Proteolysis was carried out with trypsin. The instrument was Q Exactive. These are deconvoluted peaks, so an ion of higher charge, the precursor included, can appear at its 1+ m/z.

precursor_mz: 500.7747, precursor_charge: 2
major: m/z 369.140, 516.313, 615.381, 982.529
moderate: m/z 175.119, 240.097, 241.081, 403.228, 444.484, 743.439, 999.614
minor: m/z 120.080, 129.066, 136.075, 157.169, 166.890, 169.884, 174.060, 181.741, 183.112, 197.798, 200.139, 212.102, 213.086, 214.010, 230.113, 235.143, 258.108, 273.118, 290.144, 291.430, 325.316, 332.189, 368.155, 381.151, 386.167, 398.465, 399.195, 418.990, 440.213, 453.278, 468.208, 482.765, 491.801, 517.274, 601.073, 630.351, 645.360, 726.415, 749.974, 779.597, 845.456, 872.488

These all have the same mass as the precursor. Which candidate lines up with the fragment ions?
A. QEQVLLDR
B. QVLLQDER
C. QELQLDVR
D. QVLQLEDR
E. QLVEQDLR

A.

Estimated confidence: firm
Peaks accounted for: 516.31 -> y4, 369.14 -> b3-NH3, 615.38 -> y5, 175.12 -> y1, 403.23 -> y3, 743.44 -> y6, 240.10 -> b2-H2O, 241.08 -> b2-NH3, 230.11 -> a2, 290.14 -> y2, 258.11 -> b2, 468.21 -> b4-NH3, 273.12 -> y2-NH3, 726.42 -> y6-NH3, 386.17 -> b3, 872.49 -> y7, 368.16 -> b3-H2O